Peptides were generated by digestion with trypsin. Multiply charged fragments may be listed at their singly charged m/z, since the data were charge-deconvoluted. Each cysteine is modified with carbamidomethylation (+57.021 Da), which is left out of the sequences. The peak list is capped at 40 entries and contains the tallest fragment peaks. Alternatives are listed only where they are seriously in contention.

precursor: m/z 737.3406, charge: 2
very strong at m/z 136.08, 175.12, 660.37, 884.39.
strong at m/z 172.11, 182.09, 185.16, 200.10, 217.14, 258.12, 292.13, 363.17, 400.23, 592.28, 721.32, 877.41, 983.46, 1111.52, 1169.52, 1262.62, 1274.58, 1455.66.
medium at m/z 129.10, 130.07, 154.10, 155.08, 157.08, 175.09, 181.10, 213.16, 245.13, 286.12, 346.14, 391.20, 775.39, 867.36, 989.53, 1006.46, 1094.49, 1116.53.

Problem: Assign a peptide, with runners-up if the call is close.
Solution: QAYQVYESSGWR (prob. 0.99)

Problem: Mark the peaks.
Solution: 175.12: y1+, 592.28: y5+, 721.32: y6+, 884.39: y7+, 983.46: y8+, 1111.52: y9+, 1274.58: y10+, 200.10: b2+, 363.17: b3+, 867.36: y7-NH3+, 1094.49: y9-NH3+, 182.09: b2-H2O+, 346.14: b3-NH3+, 172.11: a2+, 292.13: int YQ, 391.20: int YQV, 136.08: Imm-Y

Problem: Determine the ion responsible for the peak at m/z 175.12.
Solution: Peak m/z 175.12 -> y1+: the last residue (R), charge 1+.

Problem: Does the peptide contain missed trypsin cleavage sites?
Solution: There are none.

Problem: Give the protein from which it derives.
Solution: SFRICE_002426 (SFRICE_002426, A0A2H1WWV5, Spodoptera frugiperda), residues 585 to 596; number of other genes with the same peptide: 2.